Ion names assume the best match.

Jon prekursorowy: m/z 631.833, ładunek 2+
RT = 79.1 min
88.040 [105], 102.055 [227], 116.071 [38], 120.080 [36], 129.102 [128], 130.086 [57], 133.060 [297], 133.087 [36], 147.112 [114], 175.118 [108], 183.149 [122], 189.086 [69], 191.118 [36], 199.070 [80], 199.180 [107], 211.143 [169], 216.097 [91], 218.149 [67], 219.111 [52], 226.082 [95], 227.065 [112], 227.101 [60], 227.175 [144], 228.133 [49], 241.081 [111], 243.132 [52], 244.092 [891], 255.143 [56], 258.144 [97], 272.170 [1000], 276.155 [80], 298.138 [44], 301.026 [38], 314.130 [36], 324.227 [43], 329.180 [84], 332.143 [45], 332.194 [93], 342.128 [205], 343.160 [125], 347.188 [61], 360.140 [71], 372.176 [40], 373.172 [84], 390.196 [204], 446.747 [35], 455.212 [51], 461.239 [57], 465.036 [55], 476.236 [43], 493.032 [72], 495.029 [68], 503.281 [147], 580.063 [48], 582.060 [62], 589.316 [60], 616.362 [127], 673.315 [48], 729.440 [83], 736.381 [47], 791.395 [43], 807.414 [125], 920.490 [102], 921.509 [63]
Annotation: 147.112 y1 | 218.149 y2 | 347.188 y3 | 476.236 y4 | 589.316 y5 | 736.381 y6 | 807.414 y7 | 920.490 y8 | 244.092 b2 | 343.160 b3 | 129.102 y1-18 | 130.086 y1-17 | 329.180 y3-18 | 226.082 b2-18 | 227.065 b2-17 | 88.040 a1 | 216.097 a2 | 332.194 internal IAF | 372.176 internal LEE | 461.239 internal AFLE | 102.055 Imm-E | 120.080 Imm-F
Potential peptides: {"DQVIAFLEEAK": 0.99}
Modified residues: none
Elemental formula: C57H91N13O19
Theoretical neutral mass: 1261.6554 Da
Explained intensity: 38%
Backbone bonds with an ion: 9 of 10
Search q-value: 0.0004
Protein: DUF433 domain-containing protein (NITMOv2_1417, A0A0K2GAD4)
Location: 29-39
Protein's organism: Nitrospira moscoviensis
Precursor neutral mass: 1261.651 Da

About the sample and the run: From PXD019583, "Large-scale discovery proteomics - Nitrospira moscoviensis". Taxonomy: Nitrospira moscoviensis. Experimental condition: run type: fraction series; strain: M-1; genome: NZ_CP011801.1; material: cells; medium: NOB mineral salts medium with nitrite; setting: membrane bioreactor, steady state; extract: soluble protein fraction, high pH reversed-phase fractionated; fraction: high pH fraction 3. Digestion was done with trypsin. Mass spectrometer used: Q Exactive.